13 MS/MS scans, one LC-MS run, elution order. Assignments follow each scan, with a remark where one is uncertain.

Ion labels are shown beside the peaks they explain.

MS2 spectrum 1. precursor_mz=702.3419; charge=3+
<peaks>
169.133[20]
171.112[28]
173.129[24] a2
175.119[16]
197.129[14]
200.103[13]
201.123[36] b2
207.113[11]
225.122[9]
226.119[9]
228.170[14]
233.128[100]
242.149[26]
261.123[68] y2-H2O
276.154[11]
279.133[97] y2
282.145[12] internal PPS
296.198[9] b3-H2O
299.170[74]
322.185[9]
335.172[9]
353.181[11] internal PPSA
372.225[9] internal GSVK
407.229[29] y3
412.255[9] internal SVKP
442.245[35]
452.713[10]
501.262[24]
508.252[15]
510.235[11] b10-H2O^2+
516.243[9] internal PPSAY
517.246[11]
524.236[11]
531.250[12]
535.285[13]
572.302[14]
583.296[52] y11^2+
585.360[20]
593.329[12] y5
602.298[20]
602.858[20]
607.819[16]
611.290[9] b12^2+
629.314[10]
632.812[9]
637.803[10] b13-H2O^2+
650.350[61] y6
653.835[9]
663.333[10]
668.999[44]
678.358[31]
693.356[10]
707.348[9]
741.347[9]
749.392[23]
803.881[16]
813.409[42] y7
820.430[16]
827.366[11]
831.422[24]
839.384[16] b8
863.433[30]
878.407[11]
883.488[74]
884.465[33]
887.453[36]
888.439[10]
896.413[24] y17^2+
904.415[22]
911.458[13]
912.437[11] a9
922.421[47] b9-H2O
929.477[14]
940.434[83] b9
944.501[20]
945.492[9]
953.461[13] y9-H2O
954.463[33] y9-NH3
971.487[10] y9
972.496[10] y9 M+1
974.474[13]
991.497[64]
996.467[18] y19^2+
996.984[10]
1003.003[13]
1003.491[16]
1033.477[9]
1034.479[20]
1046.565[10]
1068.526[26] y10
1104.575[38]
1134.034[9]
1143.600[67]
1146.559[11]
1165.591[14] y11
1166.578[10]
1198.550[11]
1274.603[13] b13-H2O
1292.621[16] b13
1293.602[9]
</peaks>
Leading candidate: LSLEGDHSTPPSAYGSVKPY, confident
Modifications: none
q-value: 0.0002
Stretches of unproven order: E4-S8, S16-V17, P19-Y20

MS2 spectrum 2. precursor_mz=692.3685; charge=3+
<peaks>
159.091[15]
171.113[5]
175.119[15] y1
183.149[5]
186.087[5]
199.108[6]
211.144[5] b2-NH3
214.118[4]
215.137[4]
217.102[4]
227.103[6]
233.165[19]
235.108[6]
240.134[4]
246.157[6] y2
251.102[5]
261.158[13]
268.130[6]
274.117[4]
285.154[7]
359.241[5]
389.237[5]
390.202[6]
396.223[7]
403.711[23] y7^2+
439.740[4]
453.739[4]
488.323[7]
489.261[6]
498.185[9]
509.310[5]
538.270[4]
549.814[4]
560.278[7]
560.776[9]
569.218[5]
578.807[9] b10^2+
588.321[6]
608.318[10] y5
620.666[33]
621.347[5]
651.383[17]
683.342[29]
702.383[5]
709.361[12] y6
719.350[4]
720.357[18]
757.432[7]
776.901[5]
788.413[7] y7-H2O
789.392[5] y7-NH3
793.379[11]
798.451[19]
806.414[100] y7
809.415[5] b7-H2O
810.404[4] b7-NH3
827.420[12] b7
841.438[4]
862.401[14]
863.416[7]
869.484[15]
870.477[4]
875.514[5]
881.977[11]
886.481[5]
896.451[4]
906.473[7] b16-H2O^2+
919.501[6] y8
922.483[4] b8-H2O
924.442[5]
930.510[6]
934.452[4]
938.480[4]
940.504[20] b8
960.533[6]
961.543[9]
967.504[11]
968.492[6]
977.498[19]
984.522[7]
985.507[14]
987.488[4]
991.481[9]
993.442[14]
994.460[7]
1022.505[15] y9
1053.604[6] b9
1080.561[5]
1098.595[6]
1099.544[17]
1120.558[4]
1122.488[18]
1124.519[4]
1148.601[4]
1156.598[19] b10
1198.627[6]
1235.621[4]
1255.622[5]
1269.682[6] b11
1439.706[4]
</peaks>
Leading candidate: VKQENLDLICIPTSFQAR, confident
Modifications: none
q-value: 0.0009
Protein: Ribose-5-phosphate isomerase (Rpia, A0A8C2LY38)
Protein's organism: Cricetulus griseus
Stretches of unproven order: V1-D7, S14-Q16

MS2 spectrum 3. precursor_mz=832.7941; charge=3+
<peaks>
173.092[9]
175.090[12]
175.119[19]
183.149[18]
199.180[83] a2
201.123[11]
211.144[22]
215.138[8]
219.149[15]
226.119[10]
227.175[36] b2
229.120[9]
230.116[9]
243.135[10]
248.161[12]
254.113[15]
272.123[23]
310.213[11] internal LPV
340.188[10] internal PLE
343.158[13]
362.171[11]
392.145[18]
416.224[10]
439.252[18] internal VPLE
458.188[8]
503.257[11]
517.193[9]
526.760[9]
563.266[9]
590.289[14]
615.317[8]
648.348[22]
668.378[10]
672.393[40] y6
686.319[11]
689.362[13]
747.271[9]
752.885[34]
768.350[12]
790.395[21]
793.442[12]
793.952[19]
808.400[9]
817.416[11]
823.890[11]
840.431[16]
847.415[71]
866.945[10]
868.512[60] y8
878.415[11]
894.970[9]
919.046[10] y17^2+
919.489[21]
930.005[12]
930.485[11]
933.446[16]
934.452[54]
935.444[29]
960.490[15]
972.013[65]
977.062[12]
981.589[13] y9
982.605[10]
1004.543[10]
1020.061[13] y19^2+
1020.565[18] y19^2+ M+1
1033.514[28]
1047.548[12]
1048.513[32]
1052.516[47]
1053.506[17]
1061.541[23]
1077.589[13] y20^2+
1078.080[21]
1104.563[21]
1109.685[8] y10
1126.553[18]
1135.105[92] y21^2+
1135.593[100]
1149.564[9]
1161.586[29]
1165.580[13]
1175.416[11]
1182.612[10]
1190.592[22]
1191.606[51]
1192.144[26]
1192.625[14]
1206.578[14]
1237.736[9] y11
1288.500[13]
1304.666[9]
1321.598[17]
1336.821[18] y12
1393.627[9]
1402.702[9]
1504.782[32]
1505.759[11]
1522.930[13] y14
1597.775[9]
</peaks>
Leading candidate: ILDDSDSNISVVQKLPVPLESVK at M+1, fairly confident or ILDDSDSN(deam)ISVVQKLPVPLESVK, doubtful
Modifications: none
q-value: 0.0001
Stretches of unproven order: S5-D6, S7-I9, S10-V11, P16-V17, P18-K23

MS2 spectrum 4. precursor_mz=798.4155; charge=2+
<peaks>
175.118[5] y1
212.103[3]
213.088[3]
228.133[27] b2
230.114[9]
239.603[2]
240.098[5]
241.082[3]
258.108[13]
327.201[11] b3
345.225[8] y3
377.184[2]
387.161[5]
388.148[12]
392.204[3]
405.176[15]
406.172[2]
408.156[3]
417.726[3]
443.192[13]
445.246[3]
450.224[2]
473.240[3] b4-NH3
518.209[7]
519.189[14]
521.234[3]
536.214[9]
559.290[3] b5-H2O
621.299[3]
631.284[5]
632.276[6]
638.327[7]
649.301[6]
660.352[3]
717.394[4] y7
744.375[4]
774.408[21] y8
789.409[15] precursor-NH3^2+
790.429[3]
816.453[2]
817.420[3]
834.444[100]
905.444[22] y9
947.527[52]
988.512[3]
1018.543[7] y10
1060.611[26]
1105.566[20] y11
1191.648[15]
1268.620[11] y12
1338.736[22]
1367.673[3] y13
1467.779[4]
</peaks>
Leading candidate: INVYSIMGGSIDGLR at M+1, confident
Modifications: none
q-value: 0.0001
Stretches of unproven order: I1-N2, G9-D12, G13-L14

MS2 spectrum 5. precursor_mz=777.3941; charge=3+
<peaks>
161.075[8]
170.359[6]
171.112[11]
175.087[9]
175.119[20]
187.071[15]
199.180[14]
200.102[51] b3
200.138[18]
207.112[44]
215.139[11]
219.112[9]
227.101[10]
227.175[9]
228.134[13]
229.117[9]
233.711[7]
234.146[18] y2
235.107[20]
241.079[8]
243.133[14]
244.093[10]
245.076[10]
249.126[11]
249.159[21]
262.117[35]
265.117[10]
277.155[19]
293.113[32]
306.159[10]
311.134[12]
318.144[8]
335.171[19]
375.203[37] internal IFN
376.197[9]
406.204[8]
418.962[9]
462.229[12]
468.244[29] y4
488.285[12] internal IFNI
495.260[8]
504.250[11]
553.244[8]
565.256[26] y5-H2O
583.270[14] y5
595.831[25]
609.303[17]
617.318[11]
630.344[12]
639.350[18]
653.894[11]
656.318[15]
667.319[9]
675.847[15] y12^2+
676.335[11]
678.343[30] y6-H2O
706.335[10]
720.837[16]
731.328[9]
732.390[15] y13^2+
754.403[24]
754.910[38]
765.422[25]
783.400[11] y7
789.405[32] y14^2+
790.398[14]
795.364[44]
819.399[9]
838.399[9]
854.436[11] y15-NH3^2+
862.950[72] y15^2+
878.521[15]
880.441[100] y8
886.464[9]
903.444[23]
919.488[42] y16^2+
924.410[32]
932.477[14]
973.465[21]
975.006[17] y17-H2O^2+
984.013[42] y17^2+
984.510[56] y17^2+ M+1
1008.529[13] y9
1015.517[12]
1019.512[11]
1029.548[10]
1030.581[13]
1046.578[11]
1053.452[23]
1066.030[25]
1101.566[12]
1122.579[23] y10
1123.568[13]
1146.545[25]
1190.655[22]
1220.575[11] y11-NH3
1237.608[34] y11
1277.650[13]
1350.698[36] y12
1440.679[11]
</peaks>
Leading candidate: GAAYEIFNIIDNKPSIDSFSK at M+1, confident
Modifications: none
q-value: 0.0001
Stretches of unproven order: G1-A3, S15-I16, S18-F19, S20-K21

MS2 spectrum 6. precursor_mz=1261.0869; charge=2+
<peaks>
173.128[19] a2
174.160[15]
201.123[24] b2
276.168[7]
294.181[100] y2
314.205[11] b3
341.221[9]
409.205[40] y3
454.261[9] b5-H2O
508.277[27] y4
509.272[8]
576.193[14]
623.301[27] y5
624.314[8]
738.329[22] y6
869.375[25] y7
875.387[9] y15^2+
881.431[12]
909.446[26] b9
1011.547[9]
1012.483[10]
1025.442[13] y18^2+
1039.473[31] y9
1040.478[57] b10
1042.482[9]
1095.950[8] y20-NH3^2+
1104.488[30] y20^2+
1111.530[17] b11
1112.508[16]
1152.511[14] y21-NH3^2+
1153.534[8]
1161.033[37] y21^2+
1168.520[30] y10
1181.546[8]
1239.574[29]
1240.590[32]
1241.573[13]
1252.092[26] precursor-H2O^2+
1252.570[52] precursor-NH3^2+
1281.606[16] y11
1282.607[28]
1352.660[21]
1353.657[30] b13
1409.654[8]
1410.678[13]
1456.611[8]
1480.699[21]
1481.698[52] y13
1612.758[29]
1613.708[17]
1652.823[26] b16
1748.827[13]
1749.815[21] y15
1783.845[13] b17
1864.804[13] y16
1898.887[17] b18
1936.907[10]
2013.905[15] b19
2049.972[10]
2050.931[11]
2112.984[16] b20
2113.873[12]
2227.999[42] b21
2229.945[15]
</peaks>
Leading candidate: TVLSANADHMAQ(deam)IEGLMDDVDFK, tentative

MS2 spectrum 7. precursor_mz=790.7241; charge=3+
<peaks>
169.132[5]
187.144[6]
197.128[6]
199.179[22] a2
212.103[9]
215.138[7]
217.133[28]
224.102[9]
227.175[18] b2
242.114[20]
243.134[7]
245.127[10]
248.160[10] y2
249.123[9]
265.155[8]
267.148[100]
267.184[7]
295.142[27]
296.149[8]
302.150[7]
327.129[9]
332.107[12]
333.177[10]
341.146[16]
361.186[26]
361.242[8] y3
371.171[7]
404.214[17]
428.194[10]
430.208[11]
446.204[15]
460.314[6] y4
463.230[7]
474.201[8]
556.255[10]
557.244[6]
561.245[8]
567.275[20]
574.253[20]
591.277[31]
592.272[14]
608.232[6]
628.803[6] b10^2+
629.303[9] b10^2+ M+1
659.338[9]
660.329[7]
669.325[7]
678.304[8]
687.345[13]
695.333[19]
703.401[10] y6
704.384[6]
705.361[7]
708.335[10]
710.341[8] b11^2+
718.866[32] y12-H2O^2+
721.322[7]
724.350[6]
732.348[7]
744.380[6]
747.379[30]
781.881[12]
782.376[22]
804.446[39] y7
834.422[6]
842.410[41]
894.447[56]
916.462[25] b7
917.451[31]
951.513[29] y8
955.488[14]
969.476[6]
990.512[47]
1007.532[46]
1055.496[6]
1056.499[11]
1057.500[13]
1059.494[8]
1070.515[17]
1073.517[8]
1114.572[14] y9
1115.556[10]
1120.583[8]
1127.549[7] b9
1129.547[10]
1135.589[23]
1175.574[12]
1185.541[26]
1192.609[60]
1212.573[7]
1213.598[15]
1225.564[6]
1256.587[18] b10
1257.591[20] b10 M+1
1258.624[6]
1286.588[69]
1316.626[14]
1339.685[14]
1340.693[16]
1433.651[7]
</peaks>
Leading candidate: ILEFHFEPNEYFTNEVLTK, confident
Modifications: none
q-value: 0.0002
Stretches of unproven order: E3-E7, P8-N9, N14-E15, T18-K19

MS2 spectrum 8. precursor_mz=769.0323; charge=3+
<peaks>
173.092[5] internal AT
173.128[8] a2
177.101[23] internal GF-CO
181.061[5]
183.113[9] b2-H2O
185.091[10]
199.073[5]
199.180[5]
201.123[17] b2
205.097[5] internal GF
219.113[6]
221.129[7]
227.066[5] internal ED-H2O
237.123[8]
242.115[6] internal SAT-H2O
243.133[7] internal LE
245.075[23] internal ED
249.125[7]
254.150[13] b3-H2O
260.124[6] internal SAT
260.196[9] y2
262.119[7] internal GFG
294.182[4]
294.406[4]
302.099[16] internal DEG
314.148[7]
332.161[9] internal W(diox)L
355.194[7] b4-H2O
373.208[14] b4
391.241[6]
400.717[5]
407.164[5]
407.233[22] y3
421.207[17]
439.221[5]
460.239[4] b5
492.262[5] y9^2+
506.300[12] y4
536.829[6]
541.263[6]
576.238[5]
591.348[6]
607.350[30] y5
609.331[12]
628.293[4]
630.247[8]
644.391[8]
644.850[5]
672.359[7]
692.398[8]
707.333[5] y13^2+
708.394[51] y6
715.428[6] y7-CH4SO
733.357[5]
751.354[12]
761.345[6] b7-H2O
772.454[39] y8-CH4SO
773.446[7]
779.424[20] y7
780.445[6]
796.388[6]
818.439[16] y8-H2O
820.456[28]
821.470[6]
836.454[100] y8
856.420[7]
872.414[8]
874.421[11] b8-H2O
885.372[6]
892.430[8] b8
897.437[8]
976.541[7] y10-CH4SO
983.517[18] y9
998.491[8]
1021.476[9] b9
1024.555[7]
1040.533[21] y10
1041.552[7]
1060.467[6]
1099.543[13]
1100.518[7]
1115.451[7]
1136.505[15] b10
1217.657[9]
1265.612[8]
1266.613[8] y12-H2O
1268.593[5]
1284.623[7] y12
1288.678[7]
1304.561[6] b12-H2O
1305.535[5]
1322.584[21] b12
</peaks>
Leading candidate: LSATSTW(diox)LEDEGFGATTVM(ox)LK, fairly confident
Modifications: dioxidation on W7 and oxidation on M19
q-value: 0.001
Stretches of unproven order: L1-S2, A3-T4, T6-L8, L20-K21

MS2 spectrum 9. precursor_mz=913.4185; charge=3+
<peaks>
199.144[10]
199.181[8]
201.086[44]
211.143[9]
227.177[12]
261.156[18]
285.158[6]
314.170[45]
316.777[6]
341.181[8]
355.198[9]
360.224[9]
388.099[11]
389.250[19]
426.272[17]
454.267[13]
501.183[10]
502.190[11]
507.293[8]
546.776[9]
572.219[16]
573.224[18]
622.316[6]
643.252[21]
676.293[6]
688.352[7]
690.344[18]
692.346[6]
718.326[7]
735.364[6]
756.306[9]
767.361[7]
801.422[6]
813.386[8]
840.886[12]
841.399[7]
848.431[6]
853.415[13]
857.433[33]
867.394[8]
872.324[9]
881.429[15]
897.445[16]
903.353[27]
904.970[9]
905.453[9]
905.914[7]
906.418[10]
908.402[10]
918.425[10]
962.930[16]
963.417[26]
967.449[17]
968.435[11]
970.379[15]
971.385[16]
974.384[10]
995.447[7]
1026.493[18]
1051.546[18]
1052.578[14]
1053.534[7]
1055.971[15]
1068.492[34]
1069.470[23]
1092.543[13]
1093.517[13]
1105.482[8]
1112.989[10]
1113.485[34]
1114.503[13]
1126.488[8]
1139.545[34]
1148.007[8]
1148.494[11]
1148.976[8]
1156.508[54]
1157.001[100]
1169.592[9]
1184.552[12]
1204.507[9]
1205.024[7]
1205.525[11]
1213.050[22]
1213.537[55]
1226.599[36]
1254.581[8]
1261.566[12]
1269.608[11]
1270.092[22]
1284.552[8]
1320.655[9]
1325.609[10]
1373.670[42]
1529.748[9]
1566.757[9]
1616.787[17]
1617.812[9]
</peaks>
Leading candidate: unidentified

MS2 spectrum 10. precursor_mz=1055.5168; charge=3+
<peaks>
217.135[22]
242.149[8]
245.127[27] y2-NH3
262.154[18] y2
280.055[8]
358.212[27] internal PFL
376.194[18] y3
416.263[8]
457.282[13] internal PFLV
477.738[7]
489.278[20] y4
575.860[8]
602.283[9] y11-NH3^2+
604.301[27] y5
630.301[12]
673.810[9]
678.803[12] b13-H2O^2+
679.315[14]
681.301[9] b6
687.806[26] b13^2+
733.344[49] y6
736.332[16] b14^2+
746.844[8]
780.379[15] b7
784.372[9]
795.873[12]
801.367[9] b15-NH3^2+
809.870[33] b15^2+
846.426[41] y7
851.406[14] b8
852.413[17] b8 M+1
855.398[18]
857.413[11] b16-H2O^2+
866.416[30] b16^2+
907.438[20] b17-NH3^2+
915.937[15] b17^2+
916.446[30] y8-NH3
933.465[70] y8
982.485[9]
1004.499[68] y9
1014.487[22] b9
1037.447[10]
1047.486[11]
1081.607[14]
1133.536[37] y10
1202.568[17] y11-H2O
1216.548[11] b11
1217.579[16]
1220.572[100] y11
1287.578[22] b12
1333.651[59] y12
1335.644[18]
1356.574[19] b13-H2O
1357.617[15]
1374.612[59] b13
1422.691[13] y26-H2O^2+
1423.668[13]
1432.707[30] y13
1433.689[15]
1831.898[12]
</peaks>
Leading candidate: FGPNHQVAYSDASPFLVLSEASLEDLNSR at M+1, confident
Modifications: none
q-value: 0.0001
Stretches of unproven order: F1-Q6, S10-D11, S28-R29

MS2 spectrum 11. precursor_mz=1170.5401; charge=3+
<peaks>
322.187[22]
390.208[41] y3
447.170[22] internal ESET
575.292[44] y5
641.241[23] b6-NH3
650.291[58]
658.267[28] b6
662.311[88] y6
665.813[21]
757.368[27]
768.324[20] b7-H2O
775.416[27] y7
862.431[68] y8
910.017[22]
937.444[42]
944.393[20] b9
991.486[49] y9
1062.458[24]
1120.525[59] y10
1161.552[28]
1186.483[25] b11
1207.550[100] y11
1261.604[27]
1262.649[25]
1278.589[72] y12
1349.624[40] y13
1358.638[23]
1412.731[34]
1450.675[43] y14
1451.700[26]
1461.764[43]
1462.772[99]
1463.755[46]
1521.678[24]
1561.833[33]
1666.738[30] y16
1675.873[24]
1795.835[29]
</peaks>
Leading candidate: QADDDIQGTQNLLTSIESETAASEESLSNASQR at M+1, fairly confident
Modifications: none
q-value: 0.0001
Stretches of unproven order: Q1-I6, Q7-T9, Q10-N11, L12-E17, S18-E19, N29-A30, S31-R33

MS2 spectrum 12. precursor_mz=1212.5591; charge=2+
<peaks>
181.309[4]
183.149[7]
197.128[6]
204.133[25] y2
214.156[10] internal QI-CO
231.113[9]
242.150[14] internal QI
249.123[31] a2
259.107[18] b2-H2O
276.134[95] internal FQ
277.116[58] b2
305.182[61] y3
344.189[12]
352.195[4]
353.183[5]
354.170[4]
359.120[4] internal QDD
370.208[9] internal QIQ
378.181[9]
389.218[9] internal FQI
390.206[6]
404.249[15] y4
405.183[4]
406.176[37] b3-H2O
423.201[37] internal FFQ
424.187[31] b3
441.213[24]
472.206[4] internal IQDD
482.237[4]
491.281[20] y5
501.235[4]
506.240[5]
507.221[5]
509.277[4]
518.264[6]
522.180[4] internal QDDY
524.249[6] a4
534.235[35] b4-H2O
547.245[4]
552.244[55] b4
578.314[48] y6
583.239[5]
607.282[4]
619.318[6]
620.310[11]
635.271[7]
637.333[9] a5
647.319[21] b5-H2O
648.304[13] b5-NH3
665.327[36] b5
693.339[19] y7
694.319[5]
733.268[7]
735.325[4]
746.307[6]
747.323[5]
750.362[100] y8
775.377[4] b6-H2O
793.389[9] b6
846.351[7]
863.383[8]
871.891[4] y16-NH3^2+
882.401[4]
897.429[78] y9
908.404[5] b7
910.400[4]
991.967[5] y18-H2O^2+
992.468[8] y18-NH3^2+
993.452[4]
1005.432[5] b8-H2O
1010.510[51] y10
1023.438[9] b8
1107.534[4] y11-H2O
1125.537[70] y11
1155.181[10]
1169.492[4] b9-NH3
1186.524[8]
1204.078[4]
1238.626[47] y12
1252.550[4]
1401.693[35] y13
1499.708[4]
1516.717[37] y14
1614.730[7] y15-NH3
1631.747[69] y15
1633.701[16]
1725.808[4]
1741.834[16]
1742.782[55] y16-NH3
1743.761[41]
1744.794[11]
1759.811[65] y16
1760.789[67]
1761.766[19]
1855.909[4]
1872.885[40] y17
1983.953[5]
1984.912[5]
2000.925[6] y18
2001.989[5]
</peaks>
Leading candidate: EFFQIQDDYLDLFGDSSVTGK, confident
Modifications: none
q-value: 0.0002
Protein: Farnesyl pyrophosphate synthase (Fdps, A0A9J7HAE3)
Protein's organism: Cricetulus griseus
Stretches of unproven order: E1-F2, G20-K21

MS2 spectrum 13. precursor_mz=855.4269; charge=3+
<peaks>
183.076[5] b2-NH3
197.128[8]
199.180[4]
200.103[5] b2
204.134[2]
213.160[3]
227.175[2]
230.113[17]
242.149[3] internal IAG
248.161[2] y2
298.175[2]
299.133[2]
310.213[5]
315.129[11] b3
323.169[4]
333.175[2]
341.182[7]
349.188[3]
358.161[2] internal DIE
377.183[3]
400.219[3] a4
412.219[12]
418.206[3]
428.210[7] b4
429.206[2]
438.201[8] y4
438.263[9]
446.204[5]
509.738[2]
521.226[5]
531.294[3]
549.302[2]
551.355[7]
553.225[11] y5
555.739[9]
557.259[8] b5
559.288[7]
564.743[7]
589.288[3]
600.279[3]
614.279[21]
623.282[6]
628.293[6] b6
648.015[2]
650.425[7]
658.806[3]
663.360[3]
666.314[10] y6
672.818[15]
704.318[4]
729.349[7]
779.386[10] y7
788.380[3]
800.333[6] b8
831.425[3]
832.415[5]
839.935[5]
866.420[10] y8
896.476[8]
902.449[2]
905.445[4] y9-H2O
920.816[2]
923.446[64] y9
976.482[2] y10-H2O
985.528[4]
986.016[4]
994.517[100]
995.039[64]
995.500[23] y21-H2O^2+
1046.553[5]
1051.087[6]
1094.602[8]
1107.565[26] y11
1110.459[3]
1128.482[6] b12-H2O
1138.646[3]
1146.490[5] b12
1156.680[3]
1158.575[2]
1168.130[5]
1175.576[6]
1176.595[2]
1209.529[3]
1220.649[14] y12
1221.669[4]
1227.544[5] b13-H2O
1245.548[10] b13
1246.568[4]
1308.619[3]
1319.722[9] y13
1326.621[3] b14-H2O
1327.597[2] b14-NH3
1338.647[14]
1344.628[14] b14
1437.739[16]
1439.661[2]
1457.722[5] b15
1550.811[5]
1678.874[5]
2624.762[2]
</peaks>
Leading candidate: AQDIEAGDGTTSVVIIAGSLLDSCTK, confident
Modifications: none
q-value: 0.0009
Stretches of unproven order: A1-Q2, G7-D8, G9-S12, I16-A17, S23-C24, T25-K26

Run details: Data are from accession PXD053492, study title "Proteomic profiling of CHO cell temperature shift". Origin (species): Cricetulus griseus. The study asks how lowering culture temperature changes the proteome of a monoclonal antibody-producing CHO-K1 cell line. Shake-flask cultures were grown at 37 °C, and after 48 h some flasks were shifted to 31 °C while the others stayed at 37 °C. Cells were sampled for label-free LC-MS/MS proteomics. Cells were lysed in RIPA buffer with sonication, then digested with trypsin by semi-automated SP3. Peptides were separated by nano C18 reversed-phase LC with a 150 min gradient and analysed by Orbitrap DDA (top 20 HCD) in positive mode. Sample details: strain: CHO-K1 (monoclonal antibody producing); material: cells; medium: SFM-II; treatment: 37 °C (no shift). The sample was digested using trypsin. Fragmentation was carried out by HCD, with Orbitrap Eclipse as the instrument.